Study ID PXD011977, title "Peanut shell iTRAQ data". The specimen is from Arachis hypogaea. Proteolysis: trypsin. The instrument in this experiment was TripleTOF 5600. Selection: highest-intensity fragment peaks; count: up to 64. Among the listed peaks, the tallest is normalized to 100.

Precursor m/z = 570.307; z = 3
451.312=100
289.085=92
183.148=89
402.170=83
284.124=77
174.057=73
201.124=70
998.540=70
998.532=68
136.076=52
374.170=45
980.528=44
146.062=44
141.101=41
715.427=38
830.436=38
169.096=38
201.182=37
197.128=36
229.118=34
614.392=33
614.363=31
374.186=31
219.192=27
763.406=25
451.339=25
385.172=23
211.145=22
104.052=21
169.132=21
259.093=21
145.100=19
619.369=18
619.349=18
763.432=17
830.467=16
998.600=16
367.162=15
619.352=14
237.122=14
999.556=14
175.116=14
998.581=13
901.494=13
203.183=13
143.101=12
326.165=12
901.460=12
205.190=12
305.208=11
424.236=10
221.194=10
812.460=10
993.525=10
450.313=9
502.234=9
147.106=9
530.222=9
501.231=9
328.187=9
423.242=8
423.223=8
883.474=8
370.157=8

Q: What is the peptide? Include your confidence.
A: [Acetyl]-MDIVPIPADTYK[iTRAQ8plex] - firm

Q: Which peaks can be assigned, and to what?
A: [(104.05, "Imm-M"), (136.08, "Imm-Y"), (141.10, "int. PA-CO"), (146.06, "a1"), (169.10, "int. PA"), (169.13, "int. VP-CO"), (174.06, "b1"), (183.15, "int. PI-CO"), (197.13, "int. VP"), (201.12, "int. DI-CO"), (211.15, "int. PI"), (229.12, "int. DI"), (284.12, "int. PAD"), (289.09, "b2"), (328.19, "int. DIV"), (374.17, "a3"), (385.17, "int. PADT"), (402.17, "b3"), (451.31, "y1"), (501.23, "b4"), (614.39, "y2"), (715.43, "y3"), (812.46, "y4-H2O"), (830.47, "y4"), (883.47, "y5-H2O"), (901.49, "y5"), (980.53, "y6-H2O"), (998.54, "y6")]

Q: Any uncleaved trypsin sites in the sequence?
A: None were missed.

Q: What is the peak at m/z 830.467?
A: The signal at m/z 830.467 corresponds to y4, namely the last 4 residues (DTYK), charge 1+.

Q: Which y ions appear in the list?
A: y1, y2, y3, y4, y5 and y6.

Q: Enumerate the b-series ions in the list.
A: b1, b2, b3 and b4.